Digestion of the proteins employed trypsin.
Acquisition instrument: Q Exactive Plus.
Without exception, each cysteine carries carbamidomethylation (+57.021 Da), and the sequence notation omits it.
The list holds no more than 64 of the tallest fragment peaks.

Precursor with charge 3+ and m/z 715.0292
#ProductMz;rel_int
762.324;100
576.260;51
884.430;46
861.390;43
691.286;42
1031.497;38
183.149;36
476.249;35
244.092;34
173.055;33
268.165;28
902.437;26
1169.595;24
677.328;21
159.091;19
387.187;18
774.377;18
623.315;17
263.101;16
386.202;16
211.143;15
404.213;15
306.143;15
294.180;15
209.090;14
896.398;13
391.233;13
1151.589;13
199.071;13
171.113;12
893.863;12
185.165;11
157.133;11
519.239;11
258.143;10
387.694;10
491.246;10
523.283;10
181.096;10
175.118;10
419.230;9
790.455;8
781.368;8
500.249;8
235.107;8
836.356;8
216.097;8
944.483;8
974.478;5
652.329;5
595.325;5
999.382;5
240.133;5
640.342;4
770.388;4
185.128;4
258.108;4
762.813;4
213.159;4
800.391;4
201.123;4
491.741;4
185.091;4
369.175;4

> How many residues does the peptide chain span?
Length: 20 residues.

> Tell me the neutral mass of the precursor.
M = (m/z − 1.00728) × 3 = 2142.066 Da.

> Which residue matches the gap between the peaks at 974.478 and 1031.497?
The two peaks differ by 57.019; this matches glycine (G), residue mass 57.021.

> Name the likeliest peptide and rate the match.
QPPLGFFDPLGLVADGDQEK
Assignment confidence: 99%
Close rivals: -

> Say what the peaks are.
y3+	404.21
y4+	519.24
y5+	576.26
y6+	691.29
y7+	762.32
y8+	861.39
y9+	974.48
y10+	1031.50
b6+	640.34
b8+	902.44
b11+	1169.60
y2-H2O+	258.14
y3-H2O+	386.20
y3-NH3+	387.19
b2-NH3+	209.09
b3-NH3+	306.14
b4-NH3+	419.23
b5-NH3+	476.25
b6-NH3+	623.32
b7-NH3+	770.39
b8-H2O+	884.43
b11-H2O+	1151.59
int(LG)	171.11
int(DG)	173.06
int(PL-CO)	183.15
int(LV-CO)	185.17
int(PL)	211.14
int(LV)	213.16
int(DQ-CO)	216.10
int(FD-CO)	235.11
int(DQ)	244.09
int(QE)	258.11
int(FD)	263.10
int(PLG)	268.17
int(PLGFFD)	677.33